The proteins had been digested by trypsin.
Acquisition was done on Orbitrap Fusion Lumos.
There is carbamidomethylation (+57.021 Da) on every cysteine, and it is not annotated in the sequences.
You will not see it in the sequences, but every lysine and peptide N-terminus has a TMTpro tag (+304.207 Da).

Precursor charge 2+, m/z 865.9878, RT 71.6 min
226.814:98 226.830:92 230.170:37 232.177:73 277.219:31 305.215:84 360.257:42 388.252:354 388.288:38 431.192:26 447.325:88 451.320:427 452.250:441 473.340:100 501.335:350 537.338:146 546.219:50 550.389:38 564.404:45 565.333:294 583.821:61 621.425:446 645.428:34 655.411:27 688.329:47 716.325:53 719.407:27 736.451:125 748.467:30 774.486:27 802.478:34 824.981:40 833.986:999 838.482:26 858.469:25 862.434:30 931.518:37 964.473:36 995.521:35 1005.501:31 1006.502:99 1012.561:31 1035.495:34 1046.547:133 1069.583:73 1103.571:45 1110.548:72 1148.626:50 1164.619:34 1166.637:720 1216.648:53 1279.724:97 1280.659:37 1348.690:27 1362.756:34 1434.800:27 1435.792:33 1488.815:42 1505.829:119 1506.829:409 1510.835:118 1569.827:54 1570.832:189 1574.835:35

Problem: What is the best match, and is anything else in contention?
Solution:
1. M[Oxidation]IPGFEDGIK (confidence 99%)

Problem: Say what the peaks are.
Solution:
- prec-64(2+), 833.986
- y8, 1166.637
- y3, 621.425
- b1, 452.250
- y1, 451.320
- b2-64, 501.335
- b2, 565.333
- a2, 537.338
- b7-64, 1046.547
- y4, 736.451
- y9, 1279.724
- tag ion, 305.215
- y7, 1069.583
- b7, 1110.548
- y8(2+), 583.821
- b9-64, 1216.648
- y8-18, 1148.626
- PGFED internal, 546.219
- b8-64, 1103.571
- y2, 564.404
- b9, 1280.659
- b6-64, 931.518
- b6, 995.521
- b5-64, 802.478
- y6, 1012.561
- b4-64, 655.411
- b4, 719.407
- PGFE internal, 431.192

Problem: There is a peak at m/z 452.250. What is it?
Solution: The peak at m/z 452.250 is the ion b1, which here means the first residue (M), charge 1+.

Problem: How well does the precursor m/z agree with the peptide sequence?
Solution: The expected m/z is 865.9858, making the error +2.3 ppm.

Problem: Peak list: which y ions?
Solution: y1, y2, y3, y4, y6, y7, y8 and y9.

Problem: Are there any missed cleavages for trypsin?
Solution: No site was missed.